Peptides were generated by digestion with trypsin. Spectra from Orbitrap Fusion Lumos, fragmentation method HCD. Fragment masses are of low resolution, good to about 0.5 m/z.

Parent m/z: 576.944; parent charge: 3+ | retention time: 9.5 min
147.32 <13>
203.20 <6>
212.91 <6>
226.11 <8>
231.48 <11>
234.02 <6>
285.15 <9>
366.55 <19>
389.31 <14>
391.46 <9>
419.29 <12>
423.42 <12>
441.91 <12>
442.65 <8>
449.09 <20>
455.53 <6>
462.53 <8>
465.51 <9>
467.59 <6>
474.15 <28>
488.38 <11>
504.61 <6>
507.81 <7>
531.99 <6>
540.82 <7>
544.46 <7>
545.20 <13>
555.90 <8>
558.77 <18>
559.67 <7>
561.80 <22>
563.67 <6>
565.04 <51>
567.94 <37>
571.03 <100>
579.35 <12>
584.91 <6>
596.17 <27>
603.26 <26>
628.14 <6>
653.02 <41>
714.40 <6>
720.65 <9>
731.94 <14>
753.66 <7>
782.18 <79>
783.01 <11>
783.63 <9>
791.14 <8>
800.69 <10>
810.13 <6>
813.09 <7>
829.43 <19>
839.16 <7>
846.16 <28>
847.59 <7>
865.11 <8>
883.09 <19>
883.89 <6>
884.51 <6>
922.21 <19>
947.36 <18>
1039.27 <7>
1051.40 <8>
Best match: REYFGETNEDVNKK, 99%
Modifications: none
Chemical formula: C74H113N21O27
Calculated mass: 1727.8115 Da
Explained intensity: 50%
Cleavages seen: 9 of 13
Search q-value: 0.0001
Measured neutral mass: 1727.810 Da
Order not shown by the fragments: R1-Y3, N12-K14
Fragment annotation:
366.55: y6++
389.31: y3
391.46: b6++
423.42: y7++
441.91: b7++
449.09: b3
474.15: y8++
488.38: y4
563.67: b9++
571.03: parent-H2O+++
596.17: b4
603.26: y5
653.02: b5
782.18: b6
783.01: b6 isotope
846.16: y7
883.09: b7
947.36: y8